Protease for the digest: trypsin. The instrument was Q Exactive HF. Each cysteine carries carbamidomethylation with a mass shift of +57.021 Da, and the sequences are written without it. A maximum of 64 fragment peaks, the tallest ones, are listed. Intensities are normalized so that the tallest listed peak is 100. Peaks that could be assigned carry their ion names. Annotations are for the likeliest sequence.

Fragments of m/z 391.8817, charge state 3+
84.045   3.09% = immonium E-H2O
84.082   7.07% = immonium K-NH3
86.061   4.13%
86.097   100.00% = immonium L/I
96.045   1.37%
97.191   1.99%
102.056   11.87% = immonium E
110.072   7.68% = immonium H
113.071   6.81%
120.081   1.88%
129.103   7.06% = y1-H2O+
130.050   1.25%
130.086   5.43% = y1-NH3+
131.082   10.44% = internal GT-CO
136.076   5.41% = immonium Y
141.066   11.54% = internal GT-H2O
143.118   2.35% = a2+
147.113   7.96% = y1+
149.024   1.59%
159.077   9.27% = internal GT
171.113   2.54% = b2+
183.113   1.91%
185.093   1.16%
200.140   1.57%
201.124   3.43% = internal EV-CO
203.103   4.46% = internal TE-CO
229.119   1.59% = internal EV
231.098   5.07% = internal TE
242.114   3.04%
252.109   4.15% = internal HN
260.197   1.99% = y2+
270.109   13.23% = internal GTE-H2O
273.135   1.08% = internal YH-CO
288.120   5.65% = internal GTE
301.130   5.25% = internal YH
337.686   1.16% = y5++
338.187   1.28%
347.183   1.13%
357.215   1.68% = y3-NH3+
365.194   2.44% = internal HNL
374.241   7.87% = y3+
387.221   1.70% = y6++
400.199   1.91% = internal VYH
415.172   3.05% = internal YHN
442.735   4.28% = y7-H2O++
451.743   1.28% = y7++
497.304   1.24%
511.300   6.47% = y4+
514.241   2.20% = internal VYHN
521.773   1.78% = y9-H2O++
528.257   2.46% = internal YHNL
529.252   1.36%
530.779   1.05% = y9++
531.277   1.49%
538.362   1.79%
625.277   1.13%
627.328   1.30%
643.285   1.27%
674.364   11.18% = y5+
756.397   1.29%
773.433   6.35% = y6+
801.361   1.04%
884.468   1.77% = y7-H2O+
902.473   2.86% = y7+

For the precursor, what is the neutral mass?
The expression (m/z − 1.00728) × 3 evaluates to 1172.623 Da.

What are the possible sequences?
1) IGTEVYHNLK	0.99